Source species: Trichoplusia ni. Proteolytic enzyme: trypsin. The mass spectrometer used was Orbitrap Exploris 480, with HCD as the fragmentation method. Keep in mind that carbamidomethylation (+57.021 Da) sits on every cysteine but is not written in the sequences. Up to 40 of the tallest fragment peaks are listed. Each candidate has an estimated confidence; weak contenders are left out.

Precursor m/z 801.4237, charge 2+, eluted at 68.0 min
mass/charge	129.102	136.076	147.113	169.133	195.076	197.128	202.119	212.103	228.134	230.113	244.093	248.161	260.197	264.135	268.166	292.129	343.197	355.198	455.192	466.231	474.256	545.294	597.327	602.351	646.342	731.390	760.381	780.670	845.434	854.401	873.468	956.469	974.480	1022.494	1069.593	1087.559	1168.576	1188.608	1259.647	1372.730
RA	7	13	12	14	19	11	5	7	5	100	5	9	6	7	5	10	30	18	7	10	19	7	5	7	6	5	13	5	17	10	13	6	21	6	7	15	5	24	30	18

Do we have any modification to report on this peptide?
No modification to report.

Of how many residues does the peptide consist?
It has 14 residues.

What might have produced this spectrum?
TQLATLENENEVLK (confidence 0.99)

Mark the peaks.
y1 +K = 147.113, y2 +L = 260.197, y5 +NEV = 602.351, y6 +E = 731.390, y7 +N = 845.434, y8 +E = 974.480, y9 +L = 1087.559, y10 +T = 1188.608, y11 +A = 1259.647, y12 +L = 1372.730, b2 +TQ = 230.113, b3 +L = 343.197, y1-H2O = 129.102, y8-H2O = 956.469, b2-H2O = 212.103, a2 = 202.119, EN internal = 244.093

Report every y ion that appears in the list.
y1, y2, y5, y6, y7, y8, y9, y10, y11 and y12.